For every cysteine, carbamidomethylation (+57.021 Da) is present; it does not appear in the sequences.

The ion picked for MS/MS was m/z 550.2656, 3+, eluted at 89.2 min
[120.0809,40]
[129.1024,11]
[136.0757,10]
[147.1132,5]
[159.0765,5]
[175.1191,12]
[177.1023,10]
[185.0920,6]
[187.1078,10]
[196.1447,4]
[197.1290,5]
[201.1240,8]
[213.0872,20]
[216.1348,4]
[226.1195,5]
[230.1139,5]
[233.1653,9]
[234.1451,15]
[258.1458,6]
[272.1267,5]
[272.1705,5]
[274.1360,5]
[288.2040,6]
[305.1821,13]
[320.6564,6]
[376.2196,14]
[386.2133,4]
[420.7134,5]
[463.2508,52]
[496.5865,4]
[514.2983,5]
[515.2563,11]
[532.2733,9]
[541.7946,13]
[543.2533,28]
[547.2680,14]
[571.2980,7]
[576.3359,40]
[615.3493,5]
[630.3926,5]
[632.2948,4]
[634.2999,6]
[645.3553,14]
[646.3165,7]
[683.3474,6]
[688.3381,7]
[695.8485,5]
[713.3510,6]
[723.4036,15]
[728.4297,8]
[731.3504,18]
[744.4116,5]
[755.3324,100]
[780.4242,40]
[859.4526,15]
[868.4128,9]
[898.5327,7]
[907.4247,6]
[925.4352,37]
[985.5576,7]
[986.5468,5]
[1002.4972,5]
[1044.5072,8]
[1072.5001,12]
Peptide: APYENLMVPSPSMGR
Certainty: 90%
Monoisotopic mass: 1647.7749 Da
Mass error: +0.0 ppm
Intensity explained: 10%
Protein: MPT51/MPB51 antigen (mpt51, P9WQN7)
Taxon: Mycobacterium tuberculosis
Order not shown by the fragments: A1-L6, M7-V8, P11-G14
Fragment ions:
- imm. Y, 136.08
- y1, 175.12
- y5^2+, 274.14
- y5, 547.27
- y6, 634.30
- b6, 688.34
- y7-H2O, 713.35
- y7, 731.35
Looks chimeric with: AERGEPDLGFISAASK/3 at m/z 549.95, with y1 147.11, y2 234.15, y3 305.18, y4 376.22, y5 463.25, b5 543.25, y6 576.34, y7 723.40, b7 755.33, y8 780.42, b8 868.41, b9 925.44

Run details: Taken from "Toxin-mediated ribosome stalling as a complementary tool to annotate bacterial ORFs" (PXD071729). The material is from Mycobacterium tuberculosis H37Rv. Enzyme used for proteolysis: trypsin. Acquisition was done on Orbitrap Eclipse.